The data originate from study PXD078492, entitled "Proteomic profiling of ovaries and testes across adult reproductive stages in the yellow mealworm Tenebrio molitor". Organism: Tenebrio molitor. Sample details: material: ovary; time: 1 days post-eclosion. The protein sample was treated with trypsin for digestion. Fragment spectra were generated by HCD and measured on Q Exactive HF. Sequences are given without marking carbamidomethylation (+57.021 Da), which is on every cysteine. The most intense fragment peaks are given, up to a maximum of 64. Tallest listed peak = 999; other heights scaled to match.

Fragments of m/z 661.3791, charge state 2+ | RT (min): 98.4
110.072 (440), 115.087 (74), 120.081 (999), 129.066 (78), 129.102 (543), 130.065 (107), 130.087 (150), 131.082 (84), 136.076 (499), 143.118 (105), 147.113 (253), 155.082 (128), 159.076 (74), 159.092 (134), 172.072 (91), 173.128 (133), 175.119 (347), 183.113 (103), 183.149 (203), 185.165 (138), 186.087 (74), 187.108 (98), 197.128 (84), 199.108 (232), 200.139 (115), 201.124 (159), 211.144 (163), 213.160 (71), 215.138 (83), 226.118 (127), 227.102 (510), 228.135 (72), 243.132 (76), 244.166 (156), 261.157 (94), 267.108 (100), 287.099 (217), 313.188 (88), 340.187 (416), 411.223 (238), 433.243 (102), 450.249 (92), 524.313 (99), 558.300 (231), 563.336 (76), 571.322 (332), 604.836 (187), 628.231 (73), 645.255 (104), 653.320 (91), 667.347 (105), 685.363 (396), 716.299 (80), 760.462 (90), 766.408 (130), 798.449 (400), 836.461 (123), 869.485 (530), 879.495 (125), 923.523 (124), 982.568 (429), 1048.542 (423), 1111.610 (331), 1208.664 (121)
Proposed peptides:
#1 IPELAINPLGER [very strong]
Error: +2.6 ppm
Share of listed intensity explained: 34%
Observed mass: 1320.744 Da
Ion assignments:
110.072 440 unassigned
115.087 74 unassigned
120.081 999 unassigned
129.066 78 unassigned
129.102 543 unassigned
130.065 107 unassigned
130.087 150 unassigned
131.082 84 unassigned
136.076 499 unassigned
143.118 105 unassigned
147.113 253 unassigned
155.082 128 unassigned
159.076 74 unassigned
159.092 134 unassigned
172.072 91 unassigned
173.128 133 unassigned
175.119 347 y1
183.113 103 unassigned
183.149 203 a2
185.165 138 unassigned
186.087 74 unassigned
187.108 98 unassigned
197.128 84 unassigned
199.108 232 unassigned
200.139 115 unassigned
201.124 159 unassigned
211.144 163 b2
213.160 71 unassigned
215.138 83 unassigned
226.118 127 unassigned
227.102 510 unassigned
228.135 72 unassigned
243.132 76 unassigned
244.166 156 unassigned
261.157 94 unassigned
267.108 100 unassigned
287.099 217 unassigned
313.188 88 unassigned
340.187 416 b3
411.223 238 internal PELA
433.243 102 unassigned
450.249 92 unassigned
524.313 99 b5
558.300 231 unassigned
563.336 76 unassigned
571.322 332 y5
604.836 187 y11^2+
628.231 73 unassigned
645.255 104 unassigned
653.320 91 unassigned
667.347 105 y6-18
685.363 396 y6
716.299 80 unassigned
760.462 90 unassigned
766.408 130 unassigned
798.449 400 y7
836.461 123 unassigned
869.485 530 y8
879.495 125 unassigned
923.523 124 unassigned
982.568 429 y9
1048.542 423 unassigned
1111.610 331 y10
1208.664 121 y11